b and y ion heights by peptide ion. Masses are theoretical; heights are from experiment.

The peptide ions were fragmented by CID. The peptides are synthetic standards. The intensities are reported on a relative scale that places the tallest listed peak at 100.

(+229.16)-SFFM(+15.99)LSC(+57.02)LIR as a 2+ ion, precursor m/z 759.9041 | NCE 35
288.203/8(y2) 317.202/61(b1) 401.287/13(y3) 464.271/79(b2) 528.272/3(y8^2+) 561.318/26(y4) 601.807/8(y9^2+) 611.339/100(b3)
648.350/84(y5) 761.434/8(y6) 871.459/50(b5) 908.469/34(y7) 958.491/26(b6) 1055.538/66(y8) 1118.521/34(b7) 1202.606/45(y9)
1231.605/55(b8) 1344.689/61(b9)

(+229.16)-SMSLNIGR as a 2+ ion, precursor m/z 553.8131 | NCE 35
175.119/13(y1) 230.137/26(y4^2+) 232.140/5(y2) 317.202/22(b1) 345.224/8(y3) 448.243/20(b2) 459.267/11(y4) 535.275/34(b3)
572.352/9(y5) 648.359/29(b4) 659.383/31(y6) 762.402/100(b5) 790.424/31(y7) 875.486/46(b6) 932.507/49(b7)

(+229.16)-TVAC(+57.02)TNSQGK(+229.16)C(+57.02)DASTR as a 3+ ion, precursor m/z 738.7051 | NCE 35
331.218/4(b1) 363.199/2(y3) 430.286/9(b2) 434.236/60(y4) 501.323/10(b3) 533.779/2(y7^2+) 549.263/4(y5) 562.290/6(y8^2+)
626.319/2(y9^2+) 661.354/8(b4) 669.835/9(y10^2+) 709.293/8(y6) 726.857/14(y11^2+) 753.411/7(b10^2+) 762.402/3(b5) 777.381/6(y12^2+)
833.426/4(b11^2+) 857.396/8(y13^2+) 876.445/7(b6) 890.940/100(b12^2+) 892.914/25(y14^2+) 926.458/11(b13^2+) 942.449/18(y15^2+) 963.477/3(b7)
969.974/9(b14^2+) 1020.498/25(b15^2+) 1091.535/3(b8) 1123.573/4(y8) 1148.557/2(b9) 1251.631/1(y9) 1338.663/1(y10)

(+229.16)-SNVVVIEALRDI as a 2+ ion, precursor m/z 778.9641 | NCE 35
247.129/1(y2) 317.202/1(b1) 358.701/2(y6^2+) 403.230/6(y3) 415.243/1(y7^2+) 431.245/12(b2) 514.311/4(y9^2+) 516.314/3(y4)
530.314/19(b3) 563.845/2(y10^2+) 587.351/32(y5) 620.867/7(y11^2+) 629.382/36(b4) 655.903/32(b10^2+) 713.417/100(b11^2+) 716.394/10(y6)
728.450/73(b5) 829.478/12(y7) 841.534/23(b6) 928.546/20(y8) 970.577/26(b7) 1027.615/24(y9) 1041.614/13(b8) 1126.683/10(y10)
1154.698/6(b9) 1310.799/4(b10)

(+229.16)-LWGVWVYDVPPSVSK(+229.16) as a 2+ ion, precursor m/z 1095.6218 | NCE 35
343.254/3(b1) 376.276/3(y1) 463.308/6(y2) 529.334/5(b2) 562.376/2(y3) 586.355/10(b3) 649.408/5(y4) 685.423/21(b4)
746.461/8(y5) 843.514/100(y6) 871.503/20(b5) 924.498/2(y14^2+) 942.582/39(y7) 970.571/27(b6) 1057.609/10(y8) 1133.635/9(b7)
1220.672/21(y9) 1248.661/52(b8) 1319.741/11(y10) 1347.730/46(b9) 1444.783/2(b10) 1505.820/11(y11) 1604.889/1(y12) 1661.910/3(y13)
1847.989/2(y14)

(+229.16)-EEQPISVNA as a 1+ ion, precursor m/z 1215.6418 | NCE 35
359.213/6(b1) 488.255/29(b2) 600.335/12(y6) 616.314/100(b3) 713.367/24(b4) 728.394/3(y7) 826.451/87(b5) 857.436/2(y8)
913.483/78(b6) 1012.551/95(b7) 1126.594/71(b8)

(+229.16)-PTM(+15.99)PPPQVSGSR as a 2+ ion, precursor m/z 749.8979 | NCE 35
319.172/2(y3) 406.204/3(y4) 414.222/3(y8^2+) 428.271/19(b2) 462.749/1(y9^2+) 505.273/3(y5) 575.306/38(b3) 672.359/4(b4)
730.384/3(y7) 827.437/9(y8) 924.490/100(y9) 994.523/4(b7) 1071.525/6(y10) 1093.591/6(b8) 1172.573/2(y11) 1180.623/2(b9)
1324.677/3(b11)

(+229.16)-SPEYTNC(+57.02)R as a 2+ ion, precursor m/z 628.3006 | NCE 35
275.624/9(y4^2+) 317.202/37(b1) 335.150/3(y2) 449.193/3(y3) 543.298/49(b3) 550.240/12(y4) 706.361/32(b4) 713.304/41(y5)
807.409/12(b5) 842.346/4(y6) 921.452/17(b6) 939.399/100(y7) 1081.482/9(b7)

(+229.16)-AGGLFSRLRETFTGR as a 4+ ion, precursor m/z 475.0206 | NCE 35
175.119/2(y1) 232.140/1(y2) 333.188/7(y3) 358.229/1(b2) 396.579/11(b9^3+) 408.227/2(y10^3+) 415.250/17(b3) 433.728/3(y7^2+)
439.593/7(b10^3+) 457.249/2(y11^3+) 459.772/6(b7^2+) 480.257/3(y4) 490.270/8(y8^2+) 516.314/1(b8^2+) 528.334/22(b4) 532.958/5(y14^3+)
555.981/6(b13^3+) 568.320/2(y9^2+) 574.988/11(b14^3+) 581.304/100(y5) 594.364/7(b9^2+) 675.403/2(b5) 710.347/3(y6) 782.943/1(b12^2+)